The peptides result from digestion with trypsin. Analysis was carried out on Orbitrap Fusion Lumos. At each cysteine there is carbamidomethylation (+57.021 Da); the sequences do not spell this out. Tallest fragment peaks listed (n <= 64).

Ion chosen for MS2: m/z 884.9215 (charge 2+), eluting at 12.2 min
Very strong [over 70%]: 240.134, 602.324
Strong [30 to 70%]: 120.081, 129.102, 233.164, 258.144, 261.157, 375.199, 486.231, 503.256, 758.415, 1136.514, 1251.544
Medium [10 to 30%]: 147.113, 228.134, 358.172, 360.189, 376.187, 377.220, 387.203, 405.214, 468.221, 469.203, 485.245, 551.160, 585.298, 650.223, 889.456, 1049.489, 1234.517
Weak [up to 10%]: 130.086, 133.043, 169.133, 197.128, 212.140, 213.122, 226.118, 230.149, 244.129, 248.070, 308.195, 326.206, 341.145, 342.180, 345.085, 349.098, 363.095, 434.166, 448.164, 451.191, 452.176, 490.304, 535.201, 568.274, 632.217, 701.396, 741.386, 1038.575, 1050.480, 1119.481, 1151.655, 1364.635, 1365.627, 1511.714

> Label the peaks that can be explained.
147.11: y(1) | 261.16: y(2) | 375.20: y(3) | 503.26: y(4) | 602.32: y(5) | 701.40: y(6) | 758.42: y(7) | 889.46: y(8) | 1049.49: y(9) | 1136.51: y(10) | 1251.54: y(11) | 1364.64: y(12) | 1511.71: y(13) | 258.14: b(3) | 405.21: b(4) | 129.10: y(1)-H2O | 130.09: y(1)-NH3 | 244.13: y(2)-NH3 | 358.17: y(3)-NH3 | 485.25: y(4)-H2O | 486.23: y(4)-NH3 | 585.30: y(5)-NH3 | 741.39: y(7)-NH3 | 1119.48: y(10)-NH3 | 1234.52: y(11)-NH3 | 240.13: b(3)-H2O | 387.20: b(4)-H2O | 230.15: a(3) | 377.22: a(4) | 228.13: internal-VQ | 248.07: internal-SC | 342.18: internal-VQN | 345.09: internal-DSC-H2O | 349.10: internal-CMG | 363.10: internal-DSC | 376.19: internal-FLD | 120.08: imm(F) | 133.04: imm(C(cam)) | 1365.63: y(12)+i

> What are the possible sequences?
  GSIFLDSCMGVVQNNK	99%